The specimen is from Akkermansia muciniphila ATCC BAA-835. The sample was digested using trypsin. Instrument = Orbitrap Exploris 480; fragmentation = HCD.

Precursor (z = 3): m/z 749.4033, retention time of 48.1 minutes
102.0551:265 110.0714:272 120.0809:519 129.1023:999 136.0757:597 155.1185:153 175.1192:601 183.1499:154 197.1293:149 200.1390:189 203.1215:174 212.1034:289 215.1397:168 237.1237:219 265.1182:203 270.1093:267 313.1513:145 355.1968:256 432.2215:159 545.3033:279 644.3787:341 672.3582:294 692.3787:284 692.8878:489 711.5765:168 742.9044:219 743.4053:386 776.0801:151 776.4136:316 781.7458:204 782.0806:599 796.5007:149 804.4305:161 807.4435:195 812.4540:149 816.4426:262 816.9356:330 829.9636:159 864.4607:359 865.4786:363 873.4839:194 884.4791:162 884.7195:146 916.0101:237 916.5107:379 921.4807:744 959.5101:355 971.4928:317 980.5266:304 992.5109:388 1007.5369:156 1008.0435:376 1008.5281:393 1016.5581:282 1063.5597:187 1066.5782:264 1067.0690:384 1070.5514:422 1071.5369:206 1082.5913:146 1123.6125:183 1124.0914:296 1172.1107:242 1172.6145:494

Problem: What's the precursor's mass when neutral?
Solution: It comes to 2245.188 Da, via (m/z − 1.00728) × 3.

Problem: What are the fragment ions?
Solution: 921.4807 = y9, 175.1192 = y1, 136.0757 = immonium Y, 120.0809 = immonium F, 1070.5514 = b10, 992.5109 = y10, 743.4053 = precursor-H2O³⁺, 864.4607 = y8, 644.3787 = y6, 971.4928 = b9, 545.3033 = y5, 807.4435 = y7, 1063.5597 = y11, 432.2215 = y4

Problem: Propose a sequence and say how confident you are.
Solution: [-17.0265]-QFPSADKTLVLAAGGYVIDAAR
Match confidence: very strong

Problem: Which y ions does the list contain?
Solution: y1, y4, y5, y6, y7, y8, y9, y10 and y11.